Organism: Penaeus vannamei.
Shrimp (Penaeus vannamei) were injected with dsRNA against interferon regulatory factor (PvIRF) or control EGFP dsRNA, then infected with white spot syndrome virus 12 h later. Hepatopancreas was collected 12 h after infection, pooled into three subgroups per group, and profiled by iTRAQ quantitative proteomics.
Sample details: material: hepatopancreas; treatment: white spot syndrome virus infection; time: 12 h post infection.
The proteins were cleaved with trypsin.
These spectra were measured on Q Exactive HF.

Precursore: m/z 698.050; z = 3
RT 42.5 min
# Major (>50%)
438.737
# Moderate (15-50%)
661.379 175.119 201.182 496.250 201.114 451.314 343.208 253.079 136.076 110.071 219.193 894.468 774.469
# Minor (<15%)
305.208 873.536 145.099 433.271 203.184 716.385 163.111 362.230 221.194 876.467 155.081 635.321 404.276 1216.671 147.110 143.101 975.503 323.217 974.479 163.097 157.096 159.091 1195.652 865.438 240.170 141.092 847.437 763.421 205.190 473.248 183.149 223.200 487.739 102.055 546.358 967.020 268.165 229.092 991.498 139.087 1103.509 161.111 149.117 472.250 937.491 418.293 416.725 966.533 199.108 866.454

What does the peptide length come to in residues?
Residue count: 16.

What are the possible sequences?
[iTRAQ8plex]-GALDIVVEN[Deamidated]TFREPAR
Probability: 0.99

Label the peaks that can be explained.
175.119 -> y1; 343.208 -> y3; 472.250 -> y4; 876.467 -> y7; 438.737 -> y7^2; 991.498 -> y8; 496.250 -> y8^2; 716.385 -> y12^2; 362.230 -> b1; 433.271 -> b2; 546.358 -> b3; 661.379 -> b4; 774.469 -> b5; 873.536 -> b6; 1216.671 -> b9; 974.479 -> y8-NH3; 487.739 -> y8-NH3^2; 1103.509 -> y9-NH3; 866.454 -> b13-H2O^2; 102.055 -> imm E

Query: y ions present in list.
y1, y3, y4, y7, y8 and y12.

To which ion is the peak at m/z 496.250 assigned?
m/z 496.250: y8^2, the last 8 residues (NTFREPAR), charge 2+.

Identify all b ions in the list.
b1, b2, b3, b4, b5, b6 and b9.

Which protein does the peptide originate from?
Beta-1,3-glucan binding protein (C7M84_011250, A0A423T1V1), residues 946 to 961.